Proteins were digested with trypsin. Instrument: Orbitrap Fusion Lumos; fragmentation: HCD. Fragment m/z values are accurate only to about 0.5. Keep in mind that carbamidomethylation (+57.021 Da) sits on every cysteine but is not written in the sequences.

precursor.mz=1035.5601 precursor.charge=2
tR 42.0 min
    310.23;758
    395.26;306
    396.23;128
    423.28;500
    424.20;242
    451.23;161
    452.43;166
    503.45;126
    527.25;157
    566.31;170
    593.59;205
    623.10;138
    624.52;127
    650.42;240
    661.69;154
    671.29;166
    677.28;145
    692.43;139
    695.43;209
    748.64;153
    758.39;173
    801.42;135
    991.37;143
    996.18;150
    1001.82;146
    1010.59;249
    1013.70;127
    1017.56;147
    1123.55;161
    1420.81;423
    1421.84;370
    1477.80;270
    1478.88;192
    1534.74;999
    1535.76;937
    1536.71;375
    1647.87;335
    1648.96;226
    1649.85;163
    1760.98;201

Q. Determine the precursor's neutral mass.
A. 2069.106 Da, found by subtracting 1.00728 from the m/z and multiplying the difference by 2.

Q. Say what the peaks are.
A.
ion	m/z
y_3	451.23
y_4	566.31
y_5	695.43
y_8	1010.59
y_9	1123.55
y_12	1420.81
y_13	1477.80
y_14	1534.74
y_15	1647.87
y_16	1760.98
b_3	310.23
b_4	423.28
b_6	593.59
b_7	650.42
y_5-H2O	677.28
a_4	395.26
y_12 M+1	1421.84
y_13 M+1	1478.88
y_14 M+1	1535.76
y_15 M+1	1648.96

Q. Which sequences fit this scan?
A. IPVLIGGPEAISLDEDYLR (prob. 98%)

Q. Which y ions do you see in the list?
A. y3, y4, y5, y8, y9, y12, y13, y14, y15 and y16.

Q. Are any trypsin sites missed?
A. No missed cleavages.

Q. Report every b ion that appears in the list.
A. b3, b4, b6 and b7.

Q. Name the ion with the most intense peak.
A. The peak at m/z 1534.74 comes from y_14, that is, the last 14 residues (GGPEAISLDEDYLR), charge 1+.